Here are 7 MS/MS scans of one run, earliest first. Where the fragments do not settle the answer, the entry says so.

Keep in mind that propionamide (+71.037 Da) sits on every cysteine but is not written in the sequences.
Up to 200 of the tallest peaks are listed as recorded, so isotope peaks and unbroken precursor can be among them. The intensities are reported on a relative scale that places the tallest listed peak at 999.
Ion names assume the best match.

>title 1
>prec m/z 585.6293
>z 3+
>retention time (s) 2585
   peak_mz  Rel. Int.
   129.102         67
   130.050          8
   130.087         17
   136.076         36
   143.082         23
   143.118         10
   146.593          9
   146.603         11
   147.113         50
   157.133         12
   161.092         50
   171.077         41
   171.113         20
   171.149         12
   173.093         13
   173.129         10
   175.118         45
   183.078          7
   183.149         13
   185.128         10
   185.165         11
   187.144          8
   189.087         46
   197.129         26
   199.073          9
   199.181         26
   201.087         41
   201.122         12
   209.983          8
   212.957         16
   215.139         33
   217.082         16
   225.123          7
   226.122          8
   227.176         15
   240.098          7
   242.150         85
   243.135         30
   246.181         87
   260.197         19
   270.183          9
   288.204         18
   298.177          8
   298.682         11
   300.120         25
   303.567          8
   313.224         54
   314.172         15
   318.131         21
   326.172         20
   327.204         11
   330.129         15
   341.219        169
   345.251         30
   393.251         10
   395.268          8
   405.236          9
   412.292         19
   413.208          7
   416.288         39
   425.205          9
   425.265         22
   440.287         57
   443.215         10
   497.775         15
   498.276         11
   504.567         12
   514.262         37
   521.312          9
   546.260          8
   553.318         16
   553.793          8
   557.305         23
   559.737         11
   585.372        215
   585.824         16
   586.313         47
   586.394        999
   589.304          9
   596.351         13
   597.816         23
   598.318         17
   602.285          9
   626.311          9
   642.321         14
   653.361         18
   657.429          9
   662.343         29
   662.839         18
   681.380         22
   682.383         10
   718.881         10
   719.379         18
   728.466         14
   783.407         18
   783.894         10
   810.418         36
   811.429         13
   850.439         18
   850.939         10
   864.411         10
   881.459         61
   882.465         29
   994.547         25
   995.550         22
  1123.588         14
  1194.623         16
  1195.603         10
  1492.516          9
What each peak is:
175.118,y1 +R
288.204,y2 +L
425.265,y3 +H
553.318,y4 +Q
681.380,y5 +Q
810.418,y6 +E
881.459,y7 +A
994.547,y8 +L
497.775,y8^2
1123.588,y9 +E
1194.623,y10 +A
597.816,y10^2
662.343,y11^2 +E
718.881,y12^2 +L
783.407,y13^2 +E
189.087,b2 +TS
318.131,b3 +E
589.304,y10-17^2
171.077,b2-18
300.120,b3-18
413.208,b4-18
161.092,a2
314.172,int LEA
330.129,int EAE
443.215,int ELEA
498.276,y8^2 iso1
598.318,y10^2 iso1
662.839,y11^2 iso1
682.383,y5 iso1
719.379,y12^2 iso1
882.465,y7 iso1
995.550,y8 iso1
Interpretation: TSELEAELAEQQHLR picked at isotope +1
Confidence: 99%

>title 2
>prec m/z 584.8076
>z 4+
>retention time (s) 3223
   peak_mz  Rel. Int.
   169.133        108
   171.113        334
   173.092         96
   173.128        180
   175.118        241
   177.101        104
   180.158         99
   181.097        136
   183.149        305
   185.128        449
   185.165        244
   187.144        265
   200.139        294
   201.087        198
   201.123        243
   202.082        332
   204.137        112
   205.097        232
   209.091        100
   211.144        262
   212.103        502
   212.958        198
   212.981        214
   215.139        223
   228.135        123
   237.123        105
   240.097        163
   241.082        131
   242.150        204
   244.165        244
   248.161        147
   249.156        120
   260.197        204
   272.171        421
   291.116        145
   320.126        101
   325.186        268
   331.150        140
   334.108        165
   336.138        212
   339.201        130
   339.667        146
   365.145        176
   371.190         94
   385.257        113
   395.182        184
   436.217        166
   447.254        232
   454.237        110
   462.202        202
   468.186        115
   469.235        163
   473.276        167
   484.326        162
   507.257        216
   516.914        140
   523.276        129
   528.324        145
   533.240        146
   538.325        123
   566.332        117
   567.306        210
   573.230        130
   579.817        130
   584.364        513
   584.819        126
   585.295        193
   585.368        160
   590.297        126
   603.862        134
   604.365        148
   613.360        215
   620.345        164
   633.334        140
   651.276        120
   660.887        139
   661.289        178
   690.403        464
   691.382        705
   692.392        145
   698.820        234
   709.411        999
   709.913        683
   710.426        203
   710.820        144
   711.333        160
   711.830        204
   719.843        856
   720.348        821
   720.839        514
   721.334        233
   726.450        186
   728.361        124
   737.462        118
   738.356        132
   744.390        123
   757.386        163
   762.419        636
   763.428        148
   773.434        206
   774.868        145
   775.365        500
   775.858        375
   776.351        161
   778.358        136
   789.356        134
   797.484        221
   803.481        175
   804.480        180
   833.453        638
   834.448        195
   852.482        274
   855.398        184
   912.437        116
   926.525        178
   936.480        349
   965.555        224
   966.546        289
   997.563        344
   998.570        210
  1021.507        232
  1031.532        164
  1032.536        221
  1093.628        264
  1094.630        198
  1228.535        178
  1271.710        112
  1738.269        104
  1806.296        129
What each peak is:
260.197,y2 +LK
187.144,y3^2 +L
244.165,y4^2 +N
737.462,y6 +HL
852.482,y7 +D
1093.628,y9 +QL
603.862,y10^2 +I
660.887,y11^2 +N
709.411,y12^2 +P
473.276,y12^3
200.139,b2 +AK
462.202,b4 +M[+15.9949]D
533.240,b5 +A
661.289,b6 +Q
331.150,b6^2
789.356,b7 +Q
395.182,b7^2
538.325,y9-18^2
469.235,b5-64
604.365,y10^2 iso1
709.913,y12^2 iso1
1094.630,y9 iso1
Interpretation: AKM[+15.9949]DAQQEPNIQLDHLNLLK picked at isotope +1
Confidence: 99%

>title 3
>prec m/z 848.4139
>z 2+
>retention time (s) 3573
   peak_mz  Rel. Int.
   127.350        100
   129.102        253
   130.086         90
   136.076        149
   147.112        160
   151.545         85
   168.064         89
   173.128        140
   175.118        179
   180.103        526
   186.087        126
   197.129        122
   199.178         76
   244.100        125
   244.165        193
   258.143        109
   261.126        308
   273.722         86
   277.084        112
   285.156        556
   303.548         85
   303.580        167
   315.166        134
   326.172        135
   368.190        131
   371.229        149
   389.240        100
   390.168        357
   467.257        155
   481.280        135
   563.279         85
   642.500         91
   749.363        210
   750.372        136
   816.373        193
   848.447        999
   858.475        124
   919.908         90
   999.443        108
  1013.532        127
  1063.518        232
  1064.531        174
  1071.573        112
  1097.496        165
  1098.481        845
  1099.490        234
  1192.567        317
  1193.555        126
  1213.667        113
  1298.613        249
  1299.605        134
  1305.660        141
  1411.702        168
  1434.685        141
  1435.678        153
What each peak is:
147.112,y1 +K
389.240,y3 +LE
563.279,y4 +C
749.363,y5 +W
1063.518,y8 +SQV
1192.567,y9 +E
1305.660,y10 +L
1434.685,y11 +E
261.126,b2 +LM[+15.9949]
390.168,b3 +E
129.102,y1-18
130.086,y1-17
258.143,y2-18
371.229,y3-18
197.129,b2-64
326.172,b3-64
315.166,int SQV
750.372,y5 iso1
1435.678,y11 iso1
Interpretation: LM[+15.9949]ELESQVWCLEK picked at isotope +1
Confidence: 99%

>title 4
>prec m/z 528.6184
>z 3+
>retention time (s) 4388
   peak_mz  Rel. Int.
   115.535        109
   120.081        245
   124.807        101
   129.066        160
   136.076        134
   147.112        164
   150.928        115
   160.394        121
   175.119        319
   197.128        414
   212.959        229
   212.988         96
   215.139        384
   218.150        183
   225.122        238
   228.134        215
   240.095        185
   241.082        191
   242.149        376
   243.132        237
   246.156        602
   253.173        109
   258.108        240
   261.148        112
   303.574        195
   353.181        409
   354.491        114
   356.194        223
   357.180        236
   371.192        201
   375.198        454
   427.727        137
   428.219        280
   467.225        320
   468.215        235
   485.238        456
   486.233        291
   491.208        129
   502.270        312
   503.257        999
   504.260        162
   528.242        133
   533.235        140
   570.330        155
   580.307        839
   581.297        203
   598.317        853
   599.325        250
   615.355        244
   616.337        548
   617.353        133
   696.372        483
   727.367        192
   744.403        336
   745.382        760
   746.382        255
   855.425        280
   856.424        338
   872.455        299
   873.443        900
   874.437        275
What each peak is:
175.119,y1 +R
246.156,y2 +A
375.198,y3 +Q[+0.9840]
503.257,y4 +Q
616.337,y5 +L
745.382,y6 +E
873.443,y7 +Q
243.132,b2 +EL
371.192,b3 +Q
485.238,b4 +N
598.317,b5 +L
486.233,y4-17
727.367,y6-18
855.425,y7-18
856.424,y7-17
428.219,y7-18^2
225.122,b2-18
353.181,b3-18
467.225,b4-18
580.307,b5-18
581.297,b5-17
215.139,a2
228.134,int NL
242.149,int LQ
258.108,int QE
356.194,int LQN
504.260,y4 iso1
599.325,b5 iso1
746.382,y6 iso1
Interpretation: ELQNLIQELQQ[+0.9840]AR
Confidence: 99%

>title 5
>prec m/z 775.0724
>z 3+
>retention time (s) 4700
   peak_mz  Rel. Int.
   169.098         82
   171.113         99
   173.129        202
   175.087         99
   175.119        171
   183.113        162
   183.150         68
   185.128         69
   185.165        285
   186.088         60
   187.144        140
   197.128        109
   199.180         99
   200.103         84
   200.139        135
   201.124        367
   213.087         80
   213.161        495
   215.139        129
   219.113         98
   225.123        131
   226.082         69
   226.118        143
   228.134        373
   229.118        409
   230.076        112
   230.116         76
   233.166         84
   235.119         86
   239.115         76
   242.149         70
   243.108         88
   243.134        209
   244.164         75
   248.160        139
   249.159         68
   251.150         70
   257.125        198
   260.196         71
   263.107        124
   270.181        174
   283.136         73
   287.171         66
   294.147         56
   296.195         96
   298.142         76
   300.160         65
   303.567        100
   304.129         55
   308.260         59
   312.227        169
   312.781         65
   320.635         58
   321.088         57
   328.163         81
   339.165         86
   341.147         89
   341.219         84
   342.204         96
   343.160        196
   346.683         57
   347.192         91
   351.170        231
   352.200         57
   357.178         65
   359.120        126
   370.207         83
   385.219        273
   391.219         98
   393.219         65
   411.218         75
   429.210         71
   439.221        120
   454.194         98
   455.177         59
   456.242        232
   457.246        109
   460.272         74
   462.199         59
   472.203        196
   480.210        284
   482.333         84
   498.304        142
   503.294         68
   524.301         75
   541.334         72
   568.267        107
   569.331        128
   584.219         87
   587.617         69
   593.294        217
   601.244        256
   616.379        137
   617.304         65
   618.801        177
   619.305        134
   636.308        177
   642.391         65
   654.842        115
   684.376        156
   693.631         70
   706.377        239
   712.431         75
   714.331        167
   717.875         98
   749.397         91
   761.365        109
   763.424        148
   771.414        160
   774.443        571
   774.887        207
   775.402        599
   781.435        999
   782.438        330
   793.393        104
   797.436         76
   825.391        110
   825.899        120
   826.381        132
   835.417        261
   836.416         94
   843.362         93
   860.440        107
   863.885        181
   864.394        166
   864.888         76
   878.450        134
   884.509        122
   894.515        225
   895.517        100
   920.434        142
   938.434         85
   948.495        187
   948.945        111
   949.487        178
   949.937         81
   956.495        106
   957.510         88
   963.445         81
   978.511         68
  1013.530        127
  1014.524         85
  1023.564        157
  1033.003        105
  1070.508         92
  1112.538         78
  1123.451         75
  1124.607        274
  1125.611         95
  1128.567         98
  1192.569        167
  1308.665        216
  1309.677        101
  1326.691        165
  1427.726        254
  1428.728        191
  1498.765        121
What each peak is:
248.160,y2 +TK
385.219,y3 +H
498.304,y4 +L
684.376,y5 +W
781.435,y6 +P
391.219,y6^2
894.515,y7 +L
1023.564,y8 +E
1124.607,y9 +T
1326.691,y10 +W[+15.9949]
1427.726,y11 +T
1498.765,y12 +A
229.118,b2 +LD
342.204,b3 +L
456.242,b4 +N
569.331,b5 +L
763.424,y6-18
1308.665,y10-18
654.842,y10-18^2
439.221,b4-17
201.124,a2
541.334,a5
242.149,int LGA
257.125,int GAQ
328.163,int GAQA
341.219,int LNL
343.160,int DLN
352.200,int LHT
370.207,int LGAQ
457.246,b4 iso1
782.438,y6 iso1
895.517,y7 iso1
1125.611,y9 iso1
1309.677,y10-18 iso1
1428.728,y11 iso1
Interpretation: LDLNLGAQATW[+15.9949]TELPWLHTK
Confidence: 75%

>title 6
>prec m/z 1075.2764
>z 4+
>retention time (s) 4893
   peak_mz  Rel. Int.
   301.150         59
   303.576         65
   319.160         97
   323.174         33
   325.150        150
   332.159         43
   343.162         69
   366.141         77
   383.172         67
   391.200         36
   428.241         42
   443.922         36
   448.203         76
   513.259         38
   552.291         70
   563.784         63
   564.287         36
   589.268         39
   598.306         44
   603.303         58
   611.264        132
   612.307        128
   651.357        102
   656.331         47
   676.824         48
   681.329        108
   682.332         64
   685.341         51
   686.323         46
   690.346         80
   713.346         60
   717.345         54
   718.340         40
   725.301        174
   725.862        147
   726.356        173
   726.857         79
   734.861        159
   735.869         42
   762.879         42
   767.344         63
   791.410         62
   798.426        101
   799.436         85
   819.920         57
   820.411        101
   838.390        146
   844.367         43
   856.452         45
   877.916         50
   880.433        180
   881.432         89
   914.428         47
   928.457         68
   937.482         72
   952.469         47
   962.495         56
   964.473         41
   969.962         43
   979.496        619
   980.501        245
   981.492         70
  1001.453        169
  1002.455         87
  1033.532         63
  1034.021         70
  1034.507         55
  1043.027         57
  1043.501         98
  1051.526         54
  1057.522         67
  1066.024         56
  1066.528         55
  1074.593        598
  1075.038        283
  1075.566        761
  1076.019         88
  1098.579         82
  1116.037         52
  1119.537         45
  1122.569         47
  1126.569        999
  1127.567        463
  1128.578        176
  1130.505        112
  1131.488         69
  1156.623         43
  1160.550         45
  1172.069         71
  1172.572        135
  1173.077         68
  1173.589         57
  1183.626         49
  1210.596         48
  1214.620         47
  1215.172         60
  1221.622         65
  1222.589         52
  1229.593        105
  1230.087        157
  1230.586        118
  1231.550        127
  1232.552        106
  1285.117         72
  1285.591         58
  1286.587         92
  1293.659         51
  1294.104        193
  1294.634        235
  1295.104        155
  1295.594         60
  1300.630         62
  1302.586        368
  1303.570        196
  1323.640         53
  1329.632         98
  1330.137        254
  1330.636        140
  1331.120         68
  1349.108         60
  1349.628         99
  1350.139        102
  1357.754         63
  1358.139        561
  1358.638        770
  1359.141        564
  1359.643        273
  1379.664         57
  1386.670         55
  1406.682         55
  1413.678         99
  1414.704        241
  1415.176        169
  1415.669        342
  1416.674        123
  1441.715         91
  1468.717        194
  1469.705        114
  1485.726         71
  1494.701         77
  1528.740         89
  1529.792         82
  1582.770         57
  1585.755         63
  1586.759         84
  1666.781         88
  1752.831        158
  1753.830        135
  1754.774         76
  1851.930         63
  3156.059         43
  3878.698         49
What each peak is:
319.160,y3 +DGK
448.203,y4 +E
611.264,y5 +Y
725.301,y6 +N
838.390,y7 +L
1001.453,y8 +Y
1130.505,y9 +E
1231.550,y10 +T
1302.586,y11 +A
1415.669,y12 +I
1528.740,y13 +L
1752.831,y15 +SH
1851.930,y16 +V
1033.532,y18^2 +TL
1172.069,y20^2 +NY
1229.593,y21^2 +D
1294.104,y22^2 +E
1329.632,y23^2 +A
1358.139,y24^2 +G
1414.704,y25^2 +L
1585.755,y29^2
1057.522,y29^3
767.344,b7
880.433,b8 +I
979.496,b9 +V
1126.569,b10 +F
563.784,b10^2
612.307,b11^2 +P
1468.717,b14 +SSA
734.861,b14^2
791.410,b15^2 +L
819.920,b16^2 +G
1034.507,b20^2
1116.037,b21^2 +Y
1285.117,y22-18^2
1285.591,y22-17^2
1349.108,y24-18^2
1349.628,y24-17^2
1441.715,y26-17^2
603.303,b11-18^2
1379.664,b13-18
690.346,b13-18^2
725.862,b14-18^2
726.356,b14-17^2
301.150,a3
332.159,int FPS
343.162,int PSSA
391.200,int YLN
552.291,int PFHGI
651.357,int PFHGIV
564.287,b10^2 iso1
726.857,b14-17^2 iso1
881.432,b8 iso1
980.501,b9 iso1
1002.455,y8 iso1
1127.567,b10 iso1
1128.578,b10 iso2
1172.572,y20^2 iso1
1173.077,y20^2 iso2
1173.589,y20^2 iso3
1230.087,y21^2 iso1
1230.586,y21^2 iso2
1232.552,y10 iso1
1330.137,y23^2 iso1
1330.636,y23^2 iso2
1350.139,y24-17^2 iso1
1358.638,y24^2 iso1
1359.141,y24^2 iso2
1359.643,y24^2 iso3
1416.674,y12 iso1
1753.830,y15 iso1
Interpretation: DNVPFHGIVFPSSALGAEDNYTLVSHLIATEYLNYEDGK picked at isotope +2
Confidence: 99%

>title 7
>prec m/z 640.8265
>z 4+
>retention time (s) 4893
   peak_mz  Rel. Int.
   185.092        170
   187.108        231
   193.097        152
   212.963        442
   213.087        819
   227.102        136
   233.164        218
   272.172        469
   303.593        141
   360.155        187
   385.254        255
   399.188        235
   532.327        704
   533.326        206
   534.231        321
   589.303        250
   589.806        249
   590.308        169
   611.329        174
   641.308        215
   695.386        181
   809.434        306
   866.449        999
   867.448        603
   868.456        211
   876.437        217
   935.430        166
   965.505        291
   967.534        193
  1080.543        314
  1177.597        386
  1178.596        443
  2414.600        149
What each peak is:
272.172,y2 +PR
385.254,y3 +L
532.327,y4 +F
695.386,y5 +Y
809.434,y7 +GG
866.449,y8 +G
965.505,y9 +V
1080.543,y10 +D
1177.597,y11 +P
589.303,y11^2
187.108,b2 +SV
534.231,b5-18
185.092,int PD-28
213.087,int PD
227.102,int PE
360.155,int FPD
399.188,int PETA
533.326,y4 iso1
589.806,y11^2 iso1
590.308,y11^2 iso2
867.448,y8 iso1
868.456,y8 iso2
1178.596,y11 iso1
Interpretation: SVFAM[+15.9949]PETAIGLFPDVGGGYFLPR picked at isotope +3
Confidence: 90%

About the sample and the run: The sample derives from Bos taurus. The sample: strain: German Holstein; material: kidney cortex and medulla; medium: total mixed ration, 15% crude protein. Protease used: trypsin. Measurements were performed with Q Exactive HF as the instrument.